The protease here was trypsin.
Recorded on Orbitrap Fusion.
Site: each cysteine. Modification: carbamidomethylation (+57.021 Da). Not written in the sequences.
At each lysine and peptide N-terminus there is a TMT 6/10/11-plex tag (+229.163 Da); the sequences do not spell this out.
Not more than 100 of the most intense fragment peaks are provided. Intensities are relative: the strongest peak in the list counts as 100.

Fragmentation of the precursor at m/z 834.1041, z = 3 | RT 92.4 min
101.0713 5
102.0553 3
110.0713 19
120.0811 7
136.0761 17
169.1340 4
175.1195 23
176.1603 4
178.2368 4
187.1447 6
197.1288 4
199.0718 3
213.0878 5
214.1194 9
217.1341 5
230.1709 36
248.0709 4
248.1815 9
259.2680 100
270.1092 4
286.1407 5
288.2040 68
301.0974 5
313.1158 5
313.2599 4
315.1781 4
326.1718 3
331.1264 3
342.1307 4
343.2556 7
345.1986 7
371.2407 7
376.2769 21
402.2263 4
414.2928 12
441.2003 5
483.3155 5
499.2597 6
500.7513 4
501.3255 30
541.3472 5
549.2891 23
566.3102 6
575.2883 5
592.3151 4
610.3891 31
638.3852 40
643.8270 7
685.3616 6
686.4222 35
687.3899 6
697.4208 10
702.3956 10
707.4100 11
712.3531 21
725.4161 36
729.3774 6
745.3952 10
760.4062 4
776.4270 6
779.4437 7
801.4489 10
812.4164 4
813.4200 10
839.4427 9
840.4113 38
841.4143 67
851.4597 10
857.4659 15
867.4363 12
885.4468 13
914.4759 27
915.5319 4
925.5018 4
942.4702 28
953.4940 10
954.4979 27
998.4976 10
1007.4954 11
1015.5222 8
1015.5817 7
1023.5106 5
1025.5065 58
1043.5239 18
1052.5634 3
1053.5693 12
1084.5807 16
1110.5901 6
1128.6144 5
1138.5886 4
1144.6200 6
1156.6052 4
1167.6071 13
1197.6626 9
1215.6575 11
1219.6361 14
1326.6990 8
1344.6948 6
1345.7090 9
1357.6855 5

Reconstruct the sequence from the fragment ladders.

The precursor m/z of 834.1041 at charge 3+ translates to a neutral mass of 2499.290 Da.

The y ladder begins at 19.018 (water plus a proton) and is read from the C-terminus:
y1 175.1195: +156.1017 = R
y2 288.2040: +113.0845 = L/I
y? 686.4222: +398.2182 = residues left unassigned
y? 801.4489: +115.0267 = possibly D
y? 1015.5817: +214.1328 = a gap that fits L/I + T (order open)
y? 1144.6200: +129.0383 = E
y? 1215.6575: +71.0375 = A
y? 1344.6948: +129.0373 = E
From the final y ion to the whole peptide (MH+): 1155.60 = residues left unassigned

b ladder, read from the N-terminal end, beginning with a proton (1.007):
b1 343.2556: +342.2483 = L/I with the terminal +229.16
b2 414.2928: +71.0372 = A
b3 501.3255: +87.0327 = S
b4 638.3852: +137.0597 = H
b5 725.4161: +87.0309 = S
b6 885.4468: +160.0307 = C(+57.02)
b7 942.4702: +57.0234 = G
b8 1043.5239: +101.0537 = T
b9 1156.6052: +113.0813 = L/I

Result: LASHSCGTLEAE[214.1328 Da][115.0267 Da][398.2182 Da]LR, incomplete where a mass is shown. Any L could be I.

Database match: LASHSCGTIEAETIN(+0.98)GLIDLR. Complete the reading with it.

214.1328: TI, 214.132 by calculation
115.0267: N(+0.98), 115.027 by calculation
398.2182: GLID, 398.217 by calculation
Calculated mass 2499.284 Da; observed 2499.290 Da.

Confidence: firm
Assigned peaks:
288.2040  y2
1025.5065  b8-H2O
638.3852  b4
230.1709  whole tag
725.4161  b5
686.4222  y6
610.3891  a4
501.3255  b3
942.4702  b7
914.4759  a7
175.1195  y1
110.0713  imm. H
1043.5239  b8
885.4468  b6
414.2928  b2
867.4363  b6-H2O
1215.6575  y11
707.4100  b5-H2O
697.4208  a5
801.4489  y7
1345.7090  y12 iso1
1326.6990  y12-H2O
1015.5222  a8
1015.5817  y9
343.2556  b1
1144.6200  y10
1344.6948  y12
286.1407  int(IN(+0.98)G)
483.3155  b3-H2O
1128.6144  a9
1138.5886  b9-H2O
248.0709  int(SC)
1156.6052  b9
102.0553  imm. E